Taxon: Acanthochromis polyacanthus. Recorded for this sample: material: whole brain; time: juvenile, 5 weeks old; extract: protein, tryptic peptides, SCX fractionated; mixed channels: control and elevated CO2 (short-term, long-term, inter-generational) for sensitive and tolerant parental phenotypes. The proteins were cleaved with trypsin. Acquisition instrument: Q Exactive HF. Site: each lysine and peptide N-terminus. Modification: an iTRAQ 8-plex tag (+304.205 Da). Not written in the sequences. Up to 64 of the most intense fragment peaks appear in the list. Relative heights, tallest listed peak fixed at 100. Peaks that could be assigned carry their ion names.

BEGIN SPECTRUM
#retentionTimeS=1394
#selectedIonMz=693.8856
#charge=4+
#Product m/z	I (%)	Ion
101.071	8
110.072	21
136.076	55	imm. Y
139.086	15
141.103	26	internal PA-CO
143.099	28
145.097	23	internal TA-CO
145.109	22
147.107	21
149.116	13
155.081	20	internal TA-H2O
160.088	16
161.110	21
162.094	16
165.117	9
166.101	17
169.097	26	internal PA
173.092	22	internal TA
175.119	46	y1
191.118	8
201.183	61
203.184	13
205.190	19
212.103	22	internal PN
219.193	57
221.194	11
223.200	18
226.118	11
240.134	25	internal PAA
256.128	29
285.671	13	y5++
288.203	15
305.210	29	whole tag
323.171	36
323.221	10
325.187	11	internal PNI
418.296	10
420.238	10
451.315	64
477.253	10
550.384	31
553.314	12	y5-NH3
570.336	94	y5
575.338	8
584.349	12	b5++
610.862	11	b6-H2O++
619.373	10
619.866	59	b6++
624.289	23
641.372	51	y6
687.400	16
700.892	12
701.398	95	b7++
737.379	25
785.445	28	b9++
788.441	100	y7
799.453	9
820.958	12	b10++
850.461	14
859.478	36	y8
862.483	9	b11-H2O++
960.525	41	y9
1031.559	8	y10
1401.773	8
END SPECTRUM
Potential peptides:
  KNNTTAYPAATATAFAPNIAR	almost certain, 99%
Mods: only the fixed ones
Monoisotopic mass: 2771.5180 Da
Mass error: -1.7 ppm
Intensity explained: 54%
Bonds covered: 12 of 20
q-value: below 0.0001